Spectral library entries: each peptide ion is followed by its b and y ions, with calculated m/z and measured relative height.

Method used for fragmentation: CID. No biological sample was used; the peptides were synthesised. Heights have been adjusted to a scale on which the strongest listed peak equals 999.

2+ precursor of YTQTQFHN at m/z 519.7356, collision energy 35
<peaks>
	265.118 [466] = b2
	270.120 [133] = y2
	387.680 [466] = y6++
	393.177 [133] = b3
	417.188 [733] = y3
	438.204 [200] = y7++
	453.709 [533] = b7++
	494.225 [200] = b4
	545.247 [200] = y4
	622.283 [400] = b5
	646.294 [799] = y5
	774.353 [999] = y6
	875.401 [133] = y7
	906.410 [133] = b7
</peaks>

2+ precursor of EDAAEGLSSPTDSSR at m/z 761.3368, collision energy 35
<peaks>
	262.151 [20] = y2
	316.114 [30] = b3
	349.183 [30] = y3
	387.151 [40] = b4
	464.210 [30] = y4
	516.194 [90] = b5
	565.258 [10] = y5
	568.265 [20] = y11++
	573.215 [40] = b6
	603.784 [30] = y12++
	639.302 [50] = y13++
	662.310 [529] = y6
	686.299 [340] = b7
	696.815 [10] = y14++
	749.342 [609] = y7
	773.331 [90] = b8
	836.374 [999] = y8
	860.363 [110] = b9
	949.458 [130] = y9
	1006.480 [539] = y10
	1135.523 [200] = y11
	1173.491 [30] = b12
	1206.560 [40] = y12
	1260.523 [20] = b13
	1347.555 [20] = b14
</peaks>

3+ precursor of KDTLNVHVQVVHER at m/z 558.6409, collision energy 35
<peaks>
	175.119 [40] = y1
	229.634 [10] = b4++
	244.129 [20] = b2
	304.162 [20] = y2
	384.212 [20] = y6++
	404.719 [90] = b7++
	433.746 [110] = y7++
	441.220 [80] = y3
	454.253 [70] = b8++
	458.261 [30] = b4
	502.275 [100] = y8++
	518.283 [100] = b9++
	540.289 [260] = y4
	551.809 [90] = y9++
	567.817 [20] = b10++
	608.831 [100] = y10++
	617.351 [30] = b11++
	639.357 [130] = y5
	665.373 [100] = y11++
	671.372 [70] = b6
	685.881 [50] = b12++
	715.897 [420] = y12++
	750.402 [110] = b13++
	767.416 [220] = y6
	773.410 [999] = y13++
	808.431 [90] = b7
	866.484 [90] = y7
	907.500 [30] = b8
	1003.543 [40] = y8
</peaks>

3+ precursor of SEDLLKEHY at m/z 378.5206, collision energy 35
<peaks>
	182.081 [100] = y1
	217.082 [160] = b2
	288.642 [30] = y4++
	332.109 [50] = b3
	345.184 [30] = y5++
	401.727 [160] = y6++
	445.193 [20] = b4
	448.183 [20] = y3
	459.240 [999] = y7++
	476.740 [100] = b8++
	523.761 [480] = y8++
	576.278 [40] = y4
	689.362 [20] = y5
</peaks>

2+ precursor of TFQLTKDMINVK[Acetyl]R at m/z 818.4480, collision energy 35
<peaks>
	249.123 [20] = b2
	345.224 [80] = y2
	377.182 [160] = b3
	444.293 [100] = y3
	459.247 [10] = y7++
	490.266 [90] = b4
	523.295 [50] = y8++
	539.784 [10] = b9++
	558.336 [330] = y4
	573.819 [120] = y9++
	591.314 [100] = b5
	596.805 [10] = b10++
	630.361 [170] = y10++
	646.339 [20] = b11++
	671.420 [240] = y5
	694.390 [250] = y11++
	719.409 [50] = b6
	731.392 [20] = b12++
	767.924 [100] = y12++
	802.460 [559] = y6
	834.436 [130] = b7
	917.487 [999] = y7
	965.476 [110] = b8
	1045.582 [599] = y8
	1078.560 [120] = b9
	1146.630 [709] = y9
	1192.603 [30] = b10
	1259.714 [300] = y10
	1291.672 [60] = b11
	1387.773 [70] = y11
	1461.777 [80] = b12
</peaks>

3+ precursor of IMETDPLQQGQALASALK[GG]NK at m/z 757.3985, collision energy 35
<peaks>
	245.132 [150] = b2
	261.156 [80] = y2
	344.211 [20] = y5++
	374.174 [120] = b3
	387.727 [20] = y6++
	423.246 [40] = y7++
	475.222 [80] = b4
	479.788 [40] = y8++
	503.294 [200] = y3
	515.306 [40] = y9++
	579.336 [20] = y10++
	590.249 [450] = b5
	607.846 [120] = y11++
	616.378 [250] = y4
	671.875 [180] = y12++
	687.415 [200] = y5
	735.905 [150] = y13++
	774.447 [400] = y6
	792.447 [100] = y14++
	800.386 [100] = b7
	840.973 [999] = y15++
	845.484 [340] = y7
	898.487 [929] = y16++
	928.444 [120] = b8
	958.568 [130] = y8
	1005.520 [999] = b18++
	1029.605 [110] = y9
	1056.503 [60] = b9
	1062.541 [90] = b19++
	1079.052 [330] = y19++
	1113.525 [20] = b10
	1157.664 [10] = y10
	1214.685 [30] = y11
	1241.583 [30] = b11
	1312.620 [70] = b12
	1342.744 [20] = y12
	1425.704 [10] = b13
</peaks>

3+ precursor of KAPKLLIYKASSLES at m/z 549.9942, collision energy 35
<peaks>
	200.139 [29] = b2
	235.092 [29] = y2
	326.231 [29] = b6++
	382.773 [58] = b7++
	425.287 [29] = b4
	442.722 [14] = y8++
	522.241 [58] = y5
	528.352 [43] = b9++
	538.371 [391] = b5
	563.871 [29] = b10++
	593.278 [14] = y6
	607.387 [116] = b11++
	650.903 [29] = b12++
	651.455 [72] = b6
	707.445 [449] = b13++
	721.373 [29] = y7
	724.922 [72] = y13++
	760.440 [87] = y14++
	764.539 [174] = b7
	771.966 [999] = b14++
	884.436 [72] = y8
	927.603 [29] = b8
	997.520 [29] = y9
</peaks>

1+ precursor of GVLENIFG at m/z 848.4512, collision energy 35
<peaks>
	399.224 [11] = b4
	450.235 [43] = y4
	513.267 [76] = b5
	579.277 [43] = y5
	626.351 [999] = b6
	692.361 [76] = y6
	773.419 [391] = b7
</peaks>

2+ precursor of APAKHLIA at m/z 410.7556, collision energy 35
<peaks>
	169.097 [40] = b2
	203.139 [50] = y2
	227.145 [10] = y4++
	240.134 [10] = b3
	309.690 [40] = b6++
	326.711 [30] = y6++
	366.232 [999] = b7++
	368.229 [20] = b4
	375.237 [340] = y7++
	453.282 [10] = y4
	505.288 [10] = b5
	581.377 [20] = y5
	618.372 [140] = b6
	652.414 [90] = y6
	749.467 [10] = y7
</peaks>

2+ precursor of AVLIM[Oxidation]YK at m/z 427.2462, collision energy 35
<peaks>
	171.113 [250] = b2
	284.197 [100] = b3
	285.651 [30] = y4++
	310.176 [20] = y2
	342.193 [210] = y5++
	391.728 [30] = y6++
	397.281 [50] = b4
	457.212 [70] = y3
	544.316 [20] = b5
	570.296 [260] = y4
	683.380 [999] = y5
	707.380 [20] = b6
</peaks>

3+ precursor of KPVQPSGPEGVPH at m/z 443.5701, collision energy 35
<peaks>
	156.077 [20] = y1
	226.155 [40] = b2
	227.145 [30] = b4++
	253.130 [150] = y2
	275.671 [10] = b5++
	318.161 [999] = y6++
	319.187 [170] = b6++
	325.223 [130] = b3
	346.672 [440] = y7++
	347.698 [90] = b7++
	352.198 [40] = y3
	390.188 [20] = y8++
	396.224 [90] = b8++
	409.219 [360] = y4
	453.282 [200] = b4
	460.745 [350] = b9++
	489.256 [50] = b10++
	502.743 [70] = y10++
	538.262 [160] = y5
	550.335 [30] = b5
	552.278 [40] = y11++
	600.804 [20] = y12++
	635.315 [150] = y6
	637.367 [230] = b6
	692.336 [190] = y7
	694.388 [380] = b7
	779.368 [30] = y8
	876.421 [20] = y9
</peaks>